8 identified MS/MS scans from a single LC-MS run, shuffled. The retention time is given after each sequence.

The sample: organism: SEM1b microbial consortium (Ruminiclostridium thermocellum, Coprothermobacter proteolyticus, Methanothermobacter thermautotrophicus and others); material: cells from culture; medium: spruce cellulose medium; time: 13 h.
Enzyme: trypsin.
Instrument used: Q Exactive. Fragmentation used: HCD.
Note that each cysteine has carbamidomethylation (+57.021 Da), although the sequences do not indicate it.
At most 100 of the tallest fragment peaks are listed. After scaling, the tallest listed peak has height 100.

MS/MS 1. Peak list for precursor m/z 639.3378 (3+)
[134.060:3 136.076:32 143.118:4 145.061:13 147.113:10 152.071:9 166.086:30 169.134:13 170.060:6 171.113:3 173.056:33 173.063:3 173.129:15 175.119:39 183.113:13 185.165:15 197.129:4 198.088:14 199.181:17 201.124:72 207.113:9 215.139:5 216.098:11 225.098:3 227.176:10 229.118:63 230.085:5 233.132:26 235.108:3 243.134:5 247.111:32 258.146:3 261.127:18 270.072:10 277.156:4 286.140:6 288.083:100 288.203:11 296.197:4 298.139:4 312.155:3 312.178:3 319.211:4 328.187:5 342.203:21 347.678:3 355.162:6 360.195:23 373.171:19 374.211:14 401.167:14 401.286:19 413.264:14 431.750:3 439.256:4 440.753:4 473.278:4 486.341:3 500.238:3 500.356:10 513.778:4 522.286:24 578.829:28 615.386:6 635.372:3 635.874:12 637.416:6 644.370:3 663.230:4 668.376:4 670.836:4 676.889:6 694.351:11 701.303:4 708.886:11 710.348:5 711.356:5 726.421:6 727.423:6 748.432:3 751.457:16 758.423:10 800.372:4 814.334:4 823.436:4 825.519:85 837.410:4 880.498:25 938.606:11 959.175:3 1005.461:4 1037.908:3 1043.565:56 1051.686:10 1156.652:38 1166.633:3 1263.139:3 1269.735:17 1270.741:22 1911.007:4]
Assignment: DGDIVM[+15.9949]ILYENHVLLR
Chance of being right: 0.99
Alternative assignments: n/a
Fragment annotation: {"y1": 175.119, "y2": 288.203, "y3": 401.286, "y4": 500.356, "y5": 637.416, "y5(2+)": 319.211, "y6": 751.457, "y7": 880.498, "y7(2+)": 440.753, "y8": 1043.565, "y8(2+)": 522.286, "y9": 1156.652, "y9(2+)": 578.829, "y10": 1269.735, "y10(2+)": 635.372, "y11(2+)": 708.886, "y12(2+)": 758.423, "b2": 173.056, "b3": 288.083, "b4": 401.167, "b5": 500.238, "y7-18(2+)": 431.750, "y8-17(2+)": 513.778, "y11-64(2+)": 676.889, "y12-64(2+)": 726.421, "b3-18": 270.072, "a2": 145.061, "a4": 373.171, "int GDI": 286.140, "int DIV": 328.187, "int IVM[+15.9949]": 360.195, "int M[+15.9949]IL": 374.211, "int IVM[+15.9949]I": 473.278, "imm. Y": 136.076, "y10 M+1": 1270.741}
RT (min): 49.0

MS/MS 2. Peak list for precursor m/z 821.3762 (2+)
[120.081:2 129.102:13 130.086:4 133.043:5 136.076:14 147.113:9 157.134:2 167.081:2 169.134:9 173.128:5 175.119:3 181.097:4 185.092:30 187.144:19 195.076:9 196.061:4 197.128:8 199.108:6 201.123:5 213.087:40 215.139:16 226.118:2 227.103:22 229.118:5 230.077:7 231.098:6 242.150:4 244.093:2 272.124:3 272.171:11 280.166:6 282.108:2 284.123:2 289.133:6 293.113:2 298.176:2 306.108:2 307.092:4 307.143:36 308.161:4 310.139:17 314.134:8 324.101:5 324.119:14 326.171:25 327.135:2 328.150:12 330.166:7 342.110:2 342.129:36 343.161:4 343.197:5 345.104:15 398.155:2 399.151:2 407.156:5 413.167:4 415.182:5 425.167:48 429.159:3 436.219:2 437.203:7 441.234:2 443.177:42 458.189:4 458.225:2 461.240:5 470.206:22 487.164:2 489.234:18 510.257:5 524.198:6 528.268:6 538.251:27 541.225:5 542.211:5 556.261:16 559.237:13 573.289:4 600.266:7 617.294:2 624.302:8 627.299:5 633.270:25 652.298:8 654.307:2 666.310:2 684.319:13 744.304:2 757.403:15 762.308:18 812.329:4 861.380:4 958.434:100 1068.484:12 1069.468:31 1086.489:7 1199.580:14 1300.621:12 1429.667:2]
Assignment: DPETLQPVEYYCK
Chance of being right: 0.99
Alternative assignments: n/a
Fragment annotation: {"y1": 147.113, "y2": 307.143, "y3": 470.206, "y4": 633.270, "y5": 762.308, "y6": 861.380, "y7": 958.434, "y8": 1086.489, "y9": 1199.580, "y10": 1300.621, "y11": 1429.667, "b2": 213.087, "b3": 342.129, "b4": 443.177, "b5": 556.261, "b6": 684.319, "y1-18": 129.102, "y1-17": 130.086, "y2-18": 289.133, "y5-18": 744.304, "y8-18": 1068.484, "y8-17": 1069.468, "b2-18": 195.076, "b3-18": 324.119, "b4-18": 425.167, "b5-18": 538.251, "b6-18": 666.310, "a2": 185.092, "a3": 314.134, "a4": 415.182, "a5": 528.268, "int PV-28": 169.134, "int TL-28": 187.144, "int PV": 197.128, "int PE-28": 199.108, "int VE-28": 201.123, "int TL": 215.139, "int QP": 226.118, "int PE": 227.103, "int VE": 229.118, "int ET": 231.098, "int LQ": 242.150, "int EY": 293.113, "int PVE-18": 308.161, "int PET-18": 310.139, "int YC": 324.101, "int PVE": 326.171, "int YY": 327.135, "int PET": 328.150, "int TLQ": 343.197, "int PETL": 441.234, "int YYC": 487.164, "int PVEY": 489.234, "int PVEYY": 652.298, "int PVEYYC": 812.329, "imm. C(cam)": 133.043, "imm. Y": 136.076}
RT (min): 26.4

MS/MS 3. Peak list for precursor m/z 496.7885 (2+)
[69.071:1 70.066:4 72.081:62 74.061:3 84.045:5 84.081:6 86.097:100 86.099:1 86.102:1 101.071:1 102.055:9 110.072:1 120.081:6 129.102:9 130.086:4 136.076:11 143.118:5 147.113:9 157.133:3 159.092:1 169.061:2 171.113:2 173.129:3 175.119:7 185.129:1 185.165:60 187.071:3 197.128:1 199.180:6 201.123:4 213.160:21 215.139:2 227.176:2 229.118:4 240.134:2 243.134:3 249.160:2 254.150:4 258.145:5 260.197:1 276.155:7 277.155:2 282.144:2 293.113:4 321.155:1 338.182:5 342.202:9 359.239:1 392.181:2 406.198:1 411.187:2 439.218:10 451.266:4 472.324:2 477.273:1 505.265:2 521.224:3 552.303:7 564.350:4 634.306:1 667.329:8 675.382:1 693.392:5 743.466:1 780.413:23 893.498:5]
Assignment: VLLDIYEK
Chance of being right: 0.99
Alternative assignments: n/a
Fragment annotation: {"y1": 147.113, "y2": 276.155, "y3": 439.218, "y4": 552.303, "y5": 667.329, "y6": 780.413, "y7": 893.498, "b2": 213.160, "y1-18": 129.102, "y1-17": 130.086, "y2-18": 258.145, "a2": 185.165, "int LL-28": 199.180, "int LD-28": 201.123, "int LL": 227.176, "int LD": 229.118, "int IY-28": 249.160, "int IY": 277.155, "int YE": 293.113, "int LLD": 342.202, "int DIY": 392.181, "int IYE": 406.198, "int LDIY": 505.265, "int DIYE": 521.224, "imm. V": 72.081, "imm. E-18": 84.045, "imm. K-17": 84.081, "imm. L/I": 86.097, "imm. E": 102.055, "imm. Y": 136.076}
RT (min): 26.7

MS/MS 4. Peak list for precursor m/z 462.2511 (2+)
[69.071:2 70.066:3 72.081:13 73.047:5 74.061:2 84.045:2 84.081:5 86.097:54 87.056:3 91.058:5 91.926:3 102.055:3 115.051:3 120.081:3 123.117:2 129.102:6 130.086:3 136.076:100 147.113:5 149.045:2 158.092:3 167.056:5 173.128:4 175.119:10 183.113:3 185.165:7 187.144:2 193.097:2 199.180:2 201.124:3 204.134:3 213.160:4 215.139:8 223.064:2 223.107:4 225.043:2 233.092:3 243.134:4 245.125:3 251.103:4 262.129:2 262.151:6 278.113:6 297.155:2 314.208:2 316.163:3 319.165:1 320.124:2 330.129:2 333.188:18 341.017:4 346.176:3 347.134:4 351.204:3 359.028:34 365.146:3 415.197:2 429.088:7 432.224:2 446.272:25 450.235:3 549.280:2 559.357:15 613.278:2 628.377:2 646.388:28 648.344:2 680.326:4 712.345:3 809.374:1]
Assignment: GGYSLLASR
Chance of being right: 0.99
Alternative assignments: n/a
Fragment annotation: {"y1": 175.119, "y2": 262.151, "y3": 333.188, "y4": 446.272, "y5": 559.357, "y6": 646.388, "b2": 115.051, "b3": 278.113, "b4": 365.146, "y1-17": 158.092, "y2-17": 245.125, "y3-17": 316.163, "y6-18": 628.377, "b4-18": 347.134, "a2": 87.056, "int SL-28": 173.128, "int SL-18": 183.113, "int SL": 201.124, "int YS-28": 223.107, "int YS-18": 233.092, "int YS": 251.103, "int SLL": 314.208, "imm. L/I": 86.097, "imm. Y": 136.076}
RT (min): 18.6

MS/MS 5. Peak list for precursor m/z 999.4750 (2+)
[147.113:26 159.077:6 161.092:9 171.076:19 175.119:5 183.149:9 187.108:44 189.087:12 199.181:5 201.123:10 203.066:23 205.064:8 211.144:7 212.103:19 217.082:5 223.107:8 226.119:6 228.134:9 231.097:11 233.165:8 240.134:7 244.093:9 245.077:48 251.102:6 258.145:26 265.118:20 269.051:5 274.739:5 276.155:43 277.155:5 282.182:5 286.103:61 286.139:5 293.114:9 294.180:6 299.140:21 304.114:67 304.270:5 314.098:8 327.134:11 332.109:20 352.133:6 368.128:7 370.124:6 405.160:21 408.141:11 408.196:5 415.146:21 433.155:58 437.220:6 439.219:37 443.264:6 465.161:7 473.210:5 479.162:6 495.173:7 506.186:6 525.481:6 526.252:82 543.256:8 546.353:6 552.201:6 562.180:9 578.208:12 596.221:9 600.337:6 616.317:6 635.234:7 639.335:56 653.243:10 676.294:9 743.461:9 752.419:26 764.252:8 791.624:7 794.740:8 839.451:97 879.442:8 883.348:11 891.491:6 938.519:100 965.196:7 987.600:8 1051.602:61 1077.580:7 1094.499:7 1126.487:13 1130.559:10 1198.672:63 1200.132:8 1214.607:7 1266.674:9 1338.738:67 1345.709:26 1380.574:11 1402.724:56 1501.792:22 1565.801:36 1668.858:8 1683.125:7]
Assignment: TSDEYGM[+15.9949]FIVSLLSYEK
Chance of being right: 0.99
Alternative assignments: n/a
Fragment annotation: {"y1": 147.113, "y2": 276.155, "y3": 439.219, "y4": 526.252, "y5": 639.335, "y6": 752.419, "y7": 839.451, "y8": 938.519, "y9": 1051.602, "y10": 1198.672, "y11": 1345.709, "y12": 1402.724, "y13": 1565.801, "b2": 189.087, "b3": 304.114, "b4": 433.155, "b5": 596.221, "b6": 653.243, "y2-18": 258.145, "y12-64": 1338.738, "y13-64": 1501.792, "b2-18": 171.076, "b3-18": 286.103, "b4-18": 415.146, "b5-18": 578.208, "b6-18": 635.234, "b8-64": 883.348, "a2": 161.092, "a4": 405.160, "int VS": 187.108, "int SL": 201.123, "int SD": 203.066, "int GM[+15.9949]": 205.064, "int DE-28": 217.082, "int SY-28": 223.107, "int DE": 245.077, "int SY": 251.102, "int EY-28": 265.118, "int EY": 293.114, "int SDE-18": 314.098, "int SDE": 332.109, "int GM[+15.9949]F": 352.133, "int YGM[+15.9949]": 368.128, "int DEY": 408.141, "int M[+15.9949]FI": 408.196, "int DEYG": 465.161, "int SDEY": 495.173}
RT (min): 58.9

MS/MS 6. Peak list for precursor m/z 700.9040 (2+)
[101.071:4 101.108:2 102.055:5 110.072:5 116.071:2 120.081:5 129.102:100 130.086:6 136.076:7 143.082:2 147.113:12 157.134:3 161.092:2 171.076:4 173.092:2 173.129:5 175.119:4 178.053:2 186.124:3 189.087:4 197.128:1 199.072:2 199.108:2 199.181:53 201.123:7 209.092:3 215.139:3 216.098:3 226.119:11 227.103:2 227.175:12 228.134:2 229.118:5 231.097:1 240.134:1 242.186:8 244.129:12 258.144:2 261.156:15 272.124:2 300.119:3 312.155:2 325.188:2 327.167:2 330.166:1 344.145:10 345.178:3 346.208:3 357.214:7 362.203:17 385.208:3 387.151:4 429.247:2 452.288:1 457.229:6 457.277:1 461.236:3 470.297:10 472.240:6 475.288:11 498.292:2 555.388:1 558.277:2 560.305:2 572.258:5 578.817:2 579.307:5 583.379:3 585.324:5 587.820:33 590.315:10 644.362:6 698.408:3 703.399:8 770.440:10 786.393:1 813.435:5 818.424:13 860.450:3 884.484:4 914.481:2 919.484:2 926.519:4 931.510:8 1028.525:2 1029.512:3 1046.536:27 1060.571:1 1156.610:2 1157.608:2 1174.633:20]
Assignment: IIKDIDIDITNK
Chance of being right: 0.99
Alternative assignments: n/a
Fragment annotation: {"y1": 147.113, "y2": 261.156, "y3": 362.203, "y4": 475.288, "y5": 590.315, "y6": 703.399, "y7": 818.424, "y8": 931.510, "y9": 1046.536, "y10": 1174.633, "y10(2+)": 587.820, "y11(2+)": 644.362, "b2": 227.175, "b4": 470.297, "b5": 583.379, "b6": 698.408, "b8": 926.519, "y1-18": 129.102, "y1-17": 130.086, "y2-17": 244.129, "y3-17": 345.178, "y4-18": 457.277, "y8-17": 914.481, "y9-18": 1028.525, "y9-17": 1029.512, "y10-17": 1157.608, "y10-18(2+)": 578.817, "y10-17(2+)": 579.307, "b4-18": 452.288, "a2": 199.181, "a5": 555.388, "int IT-18": 197.128, "int DI-28": 201.123, "int IT": 215.139, "int TN": 216.098, "int DI": 229.118, "int IK": 242.186, "int DIT-18": 312.155, "int DIT": 330.166, "int DID": 344.145, "int IKD": 357.214, "int DIDI": 457.229, "int KDID": 472.240, "imm. K": 101.108}
RT (min): 21.6

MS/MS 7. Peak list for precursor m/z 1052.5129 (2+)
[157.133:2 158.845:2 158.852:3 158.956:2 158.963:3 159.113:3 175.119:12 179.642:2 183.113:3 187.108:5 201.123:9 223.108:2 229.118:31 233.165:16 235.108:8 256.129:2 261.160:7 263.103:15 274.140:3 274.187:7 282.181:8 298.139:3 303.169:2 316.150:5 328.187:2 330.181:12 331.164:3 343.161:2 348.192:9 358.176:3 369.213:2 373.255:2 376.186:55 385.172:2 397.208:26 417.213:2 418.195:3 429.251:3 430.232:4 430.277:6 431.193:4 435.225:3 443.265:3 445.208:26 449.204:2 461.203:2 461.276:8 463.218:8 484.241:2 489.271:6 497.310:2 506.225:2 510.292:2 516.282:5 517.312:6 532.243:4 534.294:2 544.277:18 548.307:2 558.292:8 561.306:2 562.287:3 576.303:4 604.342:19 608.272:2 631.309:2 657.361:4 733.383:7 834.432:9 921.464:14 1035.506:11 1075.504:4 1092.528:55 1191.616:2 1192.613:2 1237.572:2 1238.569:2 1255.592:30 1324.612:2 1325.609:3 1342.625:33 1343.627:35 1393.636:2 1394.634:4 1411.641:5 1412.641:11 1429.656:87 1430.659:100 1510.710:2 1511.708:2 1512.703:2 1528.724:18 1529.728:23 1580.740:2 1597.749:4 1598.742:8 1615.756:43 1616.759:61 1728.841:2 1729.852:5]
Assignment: IDFISVSSYGNSTESSGVVR
Chance of being right: 0.99
Alternative assignments: n/a
Fragment annotation: {"y1": 175.119, "y2": 274.187, "y3": 373.255, "y4": 430.277, "y5": 517.312, "y6": 604.342, "y7": 733.383, "y8": 834.432, "y9": 921.464, "y10": 1035.506, "y11": 1092.528, "y12": 1255.592, "y13": 1342.625, "y14": 1429.656, "y15": 1528.724, "y16": 1615.756, "y17": 1728.841, "b2": 229.118, "b3": 376.186, "b4": 489.271, "b5": 576.303, "y11-17": 1075.504, "y12-18": 1237.572, "y12-17": 1238.569, "y13-18": 1324.612, "y13-17": 1325.609, "y14-18": 1411.641, "y14-17": 1412.641, "y15-18": 1510.710, "y15-17": 1511.708, "y16-18": 1597.749, "y16-17": 1598.742, "b3-18": 358.176, "b5-18": 558.292, "b6-18": 657.361, "a2": 201.123, "a3": 348.192, "a4": 461.276, "a5": 548.307, "int SV-28": 159.113, "int SV": 187.108, "int FI-28": 233.165, "int DF-28": 235.108, "int SVS-18": 256.129, "int FI": 261.160, "int DF": 263.103, "int SVS": 274.140, "int DFIS": 463.218, "y13 M+1": 1343.627, "y14 M+1": 1430.659, "y15-17 M+1": 1512.703, "y15 M+1": 1529.728, "y16 M+1": 1616.759}
RT (min): 35.5

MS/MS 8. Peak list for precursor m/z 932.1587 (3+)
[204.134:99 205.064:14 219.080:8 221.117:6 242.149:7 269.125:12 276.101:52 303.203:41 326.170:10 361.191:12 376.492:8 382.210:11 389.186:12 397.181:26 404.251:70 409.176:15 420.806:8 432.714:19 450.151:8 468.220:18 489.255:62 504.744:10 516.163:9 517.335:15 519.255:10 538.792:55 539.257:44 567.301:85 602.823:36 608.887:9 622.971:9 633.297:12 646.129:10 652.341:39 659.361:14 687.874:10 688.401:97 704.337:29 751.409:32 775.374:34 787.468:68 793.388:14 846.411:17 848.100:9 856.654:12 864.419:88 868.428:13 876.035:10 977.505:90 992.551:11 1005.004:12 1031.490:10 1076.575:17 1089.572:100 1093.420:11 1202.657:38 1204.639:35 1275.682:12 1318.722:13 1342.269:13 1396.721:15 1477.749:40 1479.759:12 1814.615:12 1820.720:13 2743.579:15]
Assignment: EPVPGGGGAAALVGAIGM[+15.9949]ALGNMVGNLTVGK
Chance of being right: 0.98
Alternative assignments: n/a
Fragment annotation: {"y2": 204.134, "y3": 303.203, "y4": 404.251, "y5": 517.335, "y7": 688.401, "y8": 787.468, "y11": 1089.572, "y12": 1202.657, "y15": 1477.749, "b3": 326.170, "b10": 793.388, "b11": 864.419, "b12": 977.505, "b13": 1076.575, "b15": 1204.639, "y29-18(2+)": 1275.682, "b6-18": 519.255, "b8-18": 633.297, "b9-18": 704.337, "b10-18": 775.374, "b11-18": 846.411, "int GM[+15.9949]": 205.064, "int M[+15.9949]A": 219.080, "int GAI": 242.149, "int PGGG": 269.125, "int GM[+15.9949]A": 276.101, "int AIGM[+15.9949]": 389.186, "int PGGGGA": 397.181}
RT (min): 80.4